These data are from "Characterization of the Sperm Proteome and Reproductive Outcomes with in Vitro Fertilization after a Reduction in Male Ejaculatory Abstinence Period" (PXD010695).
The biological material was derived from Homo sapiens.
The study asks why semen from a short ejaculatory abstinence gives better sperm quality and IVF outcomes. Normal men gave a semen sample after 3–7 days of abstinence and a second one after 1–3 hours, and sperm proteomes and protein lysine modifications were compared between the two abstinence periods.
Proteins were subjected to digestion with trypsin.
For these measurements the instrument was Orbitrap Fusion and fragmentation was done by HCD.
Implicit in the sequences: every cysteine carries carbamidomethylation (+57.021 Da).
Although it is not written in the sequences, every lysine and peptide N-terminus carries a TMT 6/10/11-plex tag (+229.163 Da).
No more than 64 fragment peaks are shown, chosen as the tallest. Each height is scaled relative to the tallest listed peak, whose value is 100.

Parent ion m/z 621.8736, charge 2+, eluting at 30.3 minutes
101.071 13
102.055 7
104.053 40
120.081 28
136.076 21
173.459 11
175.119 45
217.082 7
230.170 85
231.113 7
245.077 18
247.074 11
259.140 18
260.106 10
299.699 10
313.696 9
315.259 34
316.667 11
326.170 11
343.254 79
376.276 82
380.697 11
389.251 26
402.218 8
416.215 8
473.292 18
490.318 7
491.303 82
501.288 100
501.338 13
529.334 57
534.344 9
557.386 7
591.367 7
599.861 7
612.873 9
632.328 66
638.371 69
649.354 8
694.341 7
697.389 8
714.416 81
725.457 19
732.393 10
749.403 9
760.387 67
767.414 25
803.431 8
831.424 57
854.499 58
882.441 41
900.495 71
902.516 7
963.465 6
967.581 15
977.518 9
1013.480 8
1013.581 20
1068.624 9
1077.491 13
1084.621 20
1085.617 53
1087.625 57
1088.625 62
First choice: LWPVEITR
Est. probability: 99%
PTMs: only the fixed ones
Calculated monoisotopic mass: 1241.7335 Da
Error: -0.7 ppm
Bonds covered: 6 of 7
Protein: Cilia- and flagella-associated protein 70 (CFAP70, Q5T0N1)
Taxon: Homo sapiens
Observed mass: 1241.733 Da
Order not shown by the fragments: P3-V4
Marked peaks: 102.06 immonium E, 175.12 y1, 230.17 whole tag, 259.14 y2-NH3, 315.26 a1, 326.17 internal-PVE, 343.25 b1, 389.25 y3, 501.34 a2, 529.33 b2, 612.87 prec-H2O++, 697.39 y6-NH3, 714.42 y6, 725.46 b4, 854.50 b5, 900.50 y7, 967.58 b6, 1068.62 b7